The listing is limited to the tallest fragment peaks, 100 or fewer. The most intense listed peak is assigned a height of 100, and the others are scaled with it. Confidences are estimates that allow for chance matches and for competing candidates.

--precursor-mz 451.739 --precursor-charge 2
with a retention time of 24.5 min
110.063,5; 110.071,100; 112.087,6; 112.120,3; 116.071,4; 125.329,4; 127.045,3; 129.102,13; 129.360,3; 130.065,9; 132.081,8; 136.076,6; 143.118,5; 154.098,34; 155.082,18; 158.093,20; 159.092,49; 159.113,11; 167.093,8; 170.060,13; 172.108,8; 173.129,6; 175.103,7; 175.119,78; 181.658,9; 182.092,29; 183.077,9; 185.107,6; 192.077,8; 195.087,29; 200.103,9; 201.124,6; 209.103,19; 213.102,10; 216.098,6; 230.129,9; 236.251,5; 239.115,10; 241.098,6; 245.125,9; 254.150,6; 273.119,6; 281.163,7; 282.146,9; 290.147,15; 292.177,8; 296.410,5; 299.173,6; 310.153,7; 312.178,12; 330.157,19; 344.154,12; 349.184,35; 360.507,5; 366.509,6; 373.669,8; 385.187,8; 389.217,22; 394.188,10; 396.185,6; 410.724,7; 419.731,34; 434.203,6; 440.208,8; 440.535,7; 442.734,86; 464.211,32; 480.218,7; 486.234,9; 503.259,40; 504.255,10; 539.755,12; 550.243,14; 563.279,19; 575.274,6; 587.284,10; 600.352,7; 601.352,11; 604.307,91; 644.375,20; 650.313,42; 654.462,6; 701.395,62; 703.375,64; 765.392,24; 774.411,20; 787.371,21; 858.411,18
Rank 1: QAISAAADR
Estimated confidence: near certain
Mods: none
Share of listed intensity explained: 27%
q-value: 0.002
Neutral mass: 901.463 Da
Stretches of unproven order: I3-S4
What each peak is: 442.734 prec-H2O^2+ | 175.119 y(1) | 703.375 y(7) | 503.259 y(5) | 182.092 b(2)-H2O | 774.411 y(8) | 158.093 y(1)-NH3 | 290.147 y(2) | 344.154 y(3)-NH3 | 486.234 y(5)-NH3 | 183.077 b(2)-NH3 | 200.103 b(2) | 172.108 a(2) | 112.087 imm R-NH3 | 273.119 y(2)-NH3
Likely also present: WAHTAHSVDSSR [z=3] - 349.184 y(3) | 464.211 y(4) | 563.279 y(5) | 650.313 y(6) | 787.371 y(7) | 858.411 y(8)

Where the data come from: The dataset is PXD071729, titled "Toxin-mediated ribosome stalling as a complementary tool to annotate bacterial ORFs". The specimen is from Mycobacterium tuberculosis H37Rv. The proteins underwent trypsin digestion. Tandem mass spectra were obtained on Orbitrap Eclipse.